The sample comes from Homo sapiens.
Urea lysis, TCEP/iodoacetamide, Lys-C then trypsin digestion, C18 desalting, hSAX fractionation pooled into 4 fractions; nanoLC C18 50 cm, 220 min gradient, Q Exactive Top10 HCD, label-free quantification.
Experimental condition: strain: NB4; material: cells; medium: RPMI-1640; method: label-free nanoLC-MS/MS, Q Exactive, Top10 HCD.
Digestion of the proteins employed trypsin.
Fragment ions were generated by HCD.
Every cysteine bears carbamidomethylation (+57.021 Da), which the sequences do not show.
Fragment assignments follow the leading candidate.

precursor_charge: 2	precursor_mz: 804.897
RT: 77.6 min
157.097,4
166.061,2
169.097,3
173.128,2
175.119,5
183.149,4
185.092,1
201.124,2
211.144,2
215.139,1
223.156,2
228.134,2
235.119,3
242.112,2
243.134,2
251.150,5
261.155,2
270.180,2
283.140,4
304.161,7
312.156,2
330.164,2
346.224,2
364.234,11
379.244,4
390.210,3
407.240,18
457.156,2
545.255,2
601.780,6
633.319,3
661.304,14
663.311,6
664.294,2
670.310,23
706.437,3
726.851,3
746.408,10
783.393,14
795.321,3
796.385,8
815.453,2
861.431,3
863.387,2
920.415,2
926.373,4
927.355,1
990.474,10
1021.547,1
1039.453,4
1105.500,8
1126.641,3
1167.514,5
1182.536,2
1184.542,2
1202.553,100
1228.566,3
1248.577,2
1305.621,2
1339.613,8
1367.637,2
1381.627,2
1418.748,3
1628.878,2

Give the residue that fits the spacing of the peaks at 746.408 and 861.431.
The spacing comes out at 115.023. That corresponds to aspartate (D), residue mass 115.027.

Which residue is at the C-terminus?
Arginine, i.e. R.

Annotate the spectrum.
175.119 y1, 304.161 y2, 633.319 y5, 746.408 y6, 861.431 y7, 990.474 y8, 1105.500 y9, 1202.553 y10, 601.780 y10++, 1339.613 y11, 670.310 y11++, 726.851 y12++, 157.097 b1, 270.180 b2, 407.240 b3, 863.387 b7, 1305.621 b11, 1184.542 y10-H2O, 661.304 y11-H2O++, 379.244 a3, 796.385 p-NH3++, 173.128 int. IS-CO, 201.124 int. IS, 215.139 int. LE-CO, 223.156 int. IH-CO, 235.119 int. HP, 243.134 int. LE, 251.150 int. IH, 312.156 int. SLE-H2O, 330.164 int. SLE, 457.156 int. PDED

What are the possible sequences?
[+43.0058]-LIHPDEDISLEER
Conf.: 99%
Next best: none

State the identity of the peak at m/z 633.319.
The peak at m/z 633.319 is the ion y5, which here means the last 5 residues (SLEER), charge 1+.